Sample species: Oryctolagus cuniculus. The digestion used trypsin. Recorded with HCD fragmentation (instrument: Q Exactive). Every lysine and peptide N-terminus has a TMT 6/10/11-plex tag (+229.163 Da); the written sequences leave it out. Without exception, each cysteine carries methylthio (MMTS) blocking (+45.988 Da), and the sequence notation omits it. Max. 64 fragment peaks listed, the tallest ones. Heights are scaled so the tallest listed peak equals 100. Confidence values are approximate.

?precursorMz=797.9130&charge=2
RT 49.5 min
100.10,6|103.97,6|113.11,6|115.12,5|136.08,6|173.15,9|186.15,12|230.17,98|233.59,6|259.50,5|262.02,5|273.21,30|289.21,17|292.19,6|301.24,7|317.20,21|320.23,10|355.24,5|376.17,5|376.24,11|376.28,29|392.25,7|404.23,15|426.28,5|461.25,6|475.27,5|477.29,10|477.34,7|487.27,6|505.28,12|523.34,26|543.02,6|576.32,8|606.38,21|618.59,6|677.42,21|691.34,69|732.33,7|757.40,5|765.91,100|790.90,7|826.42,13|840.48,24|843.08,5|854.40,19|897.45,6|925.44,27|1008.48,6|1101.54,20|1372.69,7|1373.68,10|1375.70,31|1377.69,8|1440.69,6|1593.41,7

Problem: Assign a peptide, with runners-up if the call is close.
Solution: SSTADYAM(+15.99)FK
Confidence: 99%

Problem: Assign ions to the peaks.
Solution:
imm Y	136.08
cleaved tag	230.17
a1	289.21
b1	317.20
a2	376.24
y1	376.28
b2	404.23
a3	477.29
b3-18	487.27
b3	505.28
y2	523.34
b4	576.32
y3-64	606.38
y4-64	677.42
b5	691.34
precursor-64^2	765.91
a6	826.42
y5-64	840.48
b6	854.40
a7	897.45
b7	925.44
b8-64	1008.48

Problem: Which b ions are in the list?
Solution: b1, b2, b3, b4, b5, b6 and b7.

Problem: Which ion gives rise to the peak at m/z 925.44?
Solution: The peak at m/z 925.44 comes from b7, that is, the first 7 residues (SSTADYA), charge 1+.

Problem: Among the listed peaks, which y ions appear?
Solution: y1 and y2.